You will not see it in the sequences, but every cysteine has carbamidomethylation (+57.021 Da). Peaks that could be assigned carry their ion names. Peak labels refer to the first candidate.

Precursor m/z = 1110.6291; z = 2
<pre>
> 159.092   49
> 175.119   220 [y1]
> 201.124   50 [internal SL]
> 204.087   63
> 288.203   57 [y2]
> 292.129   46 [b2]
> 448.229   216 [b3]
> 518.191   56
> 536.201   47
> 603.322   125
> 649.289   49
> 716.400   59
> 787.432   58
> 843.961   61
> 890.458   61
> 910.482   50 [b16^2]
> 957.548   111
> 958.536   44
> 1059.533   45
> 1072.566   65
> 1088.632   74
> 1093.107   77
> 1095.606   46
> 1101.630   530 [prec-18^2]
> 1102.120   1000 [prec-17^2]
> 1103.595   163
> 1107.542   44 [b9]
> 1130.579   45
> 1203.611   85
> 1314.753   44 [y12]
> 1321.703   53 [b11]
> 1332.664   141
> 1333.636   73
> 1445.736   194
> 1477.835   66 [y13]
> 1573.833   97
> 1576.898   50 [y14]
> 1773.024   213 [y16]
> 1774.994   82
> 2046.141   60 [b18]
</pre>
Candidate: QYRPVVYSNTIQSLVAILR
P(correct): 99%
Next best: none close
Theoretical neutral mass: 2219.2426 Da; Precursor error: +0.5 ppm; Neutral mass: 2219.244 Da; Order taken from the database: Q1-Y2, P4-V5, S8-N9, T10-I11, Q12-A16

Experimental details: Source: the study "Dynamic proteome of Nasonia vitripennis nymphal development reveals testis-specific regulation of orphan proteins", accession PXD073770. organism=Nasonia vitripennis. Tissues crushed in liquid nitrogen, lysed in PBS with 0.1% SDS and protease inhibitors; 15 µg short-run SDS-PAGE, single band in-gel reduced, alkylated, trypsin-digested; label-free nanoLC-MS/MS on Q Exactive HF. For digestion, trypsin was used. MS/MS acquired on Q Exactive HF.